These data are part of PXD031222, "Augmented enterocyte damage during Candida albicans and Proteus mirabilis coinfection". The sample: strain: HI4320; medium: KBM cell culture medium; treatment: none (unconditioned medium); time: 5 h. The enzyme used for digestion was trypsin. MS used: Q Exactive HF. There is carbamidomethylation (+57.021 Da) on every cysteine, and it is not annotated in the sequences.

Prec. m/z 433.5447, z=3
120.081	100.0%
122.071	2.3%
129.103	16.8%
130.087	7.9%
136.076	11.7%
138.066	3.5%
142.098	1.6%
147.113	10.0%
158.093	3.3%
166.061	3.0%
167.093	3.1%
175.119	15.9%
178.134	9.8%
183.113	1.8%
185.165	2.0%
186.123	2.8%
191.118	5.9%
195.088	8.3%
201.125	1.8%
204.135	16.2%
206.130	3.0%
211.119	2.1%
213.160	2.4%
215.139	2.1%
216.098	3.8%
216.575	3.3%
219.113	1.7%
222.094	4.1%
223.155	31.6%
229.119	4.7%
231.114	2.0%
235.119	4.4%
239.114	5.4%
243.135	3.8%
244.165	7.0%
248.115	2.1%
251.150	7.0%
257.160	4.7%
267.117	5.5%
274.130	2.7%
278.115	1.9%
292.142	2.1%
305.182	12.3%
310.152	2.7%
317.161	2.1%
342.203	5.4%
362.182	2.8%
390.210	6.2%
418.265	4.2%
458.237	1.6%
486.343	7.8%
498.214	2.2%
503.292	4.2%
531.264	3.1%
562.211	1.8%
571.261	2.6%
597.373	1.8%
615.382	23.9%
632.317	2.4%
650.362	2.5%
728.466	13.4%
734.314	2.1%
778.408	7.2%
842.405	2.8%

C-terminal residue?
Lysine, K.

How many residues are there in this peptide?
12 amino acid residues.

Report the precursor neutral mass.
1297.612 Da, from (m/z − 1.00728) × 3.

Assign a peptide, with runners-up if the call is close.
#1 FATHGGYM(ox)LTGK - almost certain

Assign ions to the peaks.
Imm-F at 120.081; y1-H2O at 129.103; y1-NH3 at 130.087; Imm-Y at 136.076; y1 at 147.113; y2-H2O at 186.123; a2 at 191.118; y4-NH3^2 at 201.125; y2 at 204.135; b2 at 219.113; internal GGY at 278.115; internal ATH-H2O at 292.142; y3 at 305.182; internal ATH at 310.152; y4 at 418.265; b6 at 571.261; b7 at 734.314; y8-CH4SO at 778.408; y8 at 842.405
Probable co-eluting peptide: GGTFLGSAR/2 at m/z 433.23, with y1 at 175.119; b3 at 216.098; y4 at 390.210; y5 at 503.292; y6 at 650.362